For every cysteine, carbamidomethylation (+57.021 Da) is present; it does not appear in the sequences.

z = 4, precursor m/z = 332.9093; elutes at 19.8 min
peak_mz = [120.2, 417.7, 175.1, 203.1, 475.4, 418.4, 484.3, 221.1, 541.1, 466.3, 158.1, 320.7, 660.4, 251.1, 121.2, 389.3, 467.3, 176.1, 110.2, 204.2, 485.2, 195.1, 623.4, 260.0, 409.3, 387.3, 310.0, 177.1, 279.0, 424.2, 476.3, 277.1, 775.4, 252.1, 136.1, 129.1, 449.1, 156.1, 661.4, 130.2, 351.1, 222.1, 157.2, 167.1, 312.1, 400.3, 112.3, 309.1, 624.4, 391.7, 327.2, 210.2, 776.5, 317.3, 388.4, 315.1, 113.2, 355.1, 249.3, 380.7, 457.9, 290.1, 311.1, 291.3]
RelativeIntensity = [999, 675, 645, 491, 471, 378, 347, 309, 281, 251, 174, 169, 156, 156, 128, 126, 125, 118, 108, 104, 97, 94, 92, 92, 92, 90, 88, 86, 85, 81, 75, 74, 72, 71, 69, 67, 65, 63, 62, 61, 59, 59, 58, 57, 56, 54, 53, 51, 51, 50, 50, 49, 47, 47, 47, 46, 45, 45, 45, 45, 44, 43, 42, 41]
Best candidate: TFMDGHRPPDR
Estimated probability: 99%
Backbone bonds with an ion: 9 of 10 | Order taken from the database: T1-F2
Matched peaks: 120.2: imm(F), 417.7: y7++, 175.1: y1, 475.4: y8++, 484.3: y4, 221.1: a2, 541.1: y9++, 466.3: y4-H2O or y8-H2O++, 158.1: y1-NH3, 320.7: y5++, 389.3: y6++, 110.2: imm(H), 485.2: y4 13C, 260.0: y6+++, 387.3: y3, 279.0: y7+++, 249.3: b2, 290.1: y2

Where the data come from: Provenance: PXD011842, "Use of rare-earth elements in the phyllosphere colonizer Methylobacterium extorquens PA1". The sample derives from Methylorubrum extorquens PA1. Sample conditions: strain: PA1; material: bacterial cells; setting: in planta (Arabidopsis thaliana phyllosphere). The digesting enzyme was trypsin. MS2 spectra: HCD, acquired on Orbitrap Fusion. Fragments were measured at unit resolution, so match them within 0.5 m/z.